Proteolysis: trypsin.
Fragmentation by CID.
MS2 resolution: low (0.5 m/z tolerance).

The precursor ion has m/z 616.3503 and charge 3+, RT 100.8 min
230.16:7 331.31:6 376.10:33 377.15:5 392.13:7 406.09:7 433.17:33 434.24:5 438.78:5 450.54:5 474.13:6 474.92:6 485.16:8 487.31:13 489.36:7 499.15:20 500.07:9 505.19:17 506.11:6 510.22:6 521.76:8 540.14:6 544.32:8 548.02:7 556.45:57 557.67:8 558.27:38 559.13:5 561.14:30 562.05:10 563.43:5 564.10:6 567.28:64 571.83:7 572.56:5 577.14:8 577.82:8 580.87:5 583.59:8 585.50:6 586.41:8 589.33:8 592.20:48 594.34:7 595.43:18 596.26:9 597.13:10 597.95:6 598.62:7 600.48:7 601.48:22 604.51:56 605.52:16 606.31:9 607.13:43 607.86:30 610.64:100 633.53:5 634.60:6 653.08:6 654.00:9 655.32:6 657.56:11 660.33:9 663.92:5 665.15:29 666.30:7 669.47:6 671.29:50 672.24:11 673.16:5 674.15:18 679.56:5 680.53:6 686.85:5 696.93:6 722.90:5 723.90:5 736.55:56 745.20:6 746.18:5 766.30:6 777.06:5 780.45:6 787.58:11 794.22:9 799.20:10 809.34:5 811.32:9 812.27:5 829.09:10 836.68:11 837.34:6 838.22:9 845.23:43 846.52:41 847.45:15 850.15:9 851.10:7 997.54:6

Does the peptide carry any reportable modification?
Yes, the peptide has a TMT 6/10/11-plex tag on the N-terminus, carbamidomethylation on C9 and a TMT 6/10/11-plex tag on K11.

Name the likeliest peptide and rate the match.
[+229.1629]-RLQALWNAC[+57.0215]EK[+229.1629] (confidence 0.95)

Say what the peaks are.
m/z 376.10: y1+
m/z 377.15: y1+ 13C
m/z 406.09: b5++
m/z 499.15: b2+ or b6++
m/z 505.19: y2+
m/z 506.11: y2+ 13C
m/z 556.45: b7++
m/z 592.20: b8++
m/z 665.15: y3+
m/z 666.30: y3+ 13C
m/z 736.55: b10++
m/z 811.32: b5+
m/z 812.27: b5+ 13C
m/z 850.15: y5+
m/z 997.54: b6+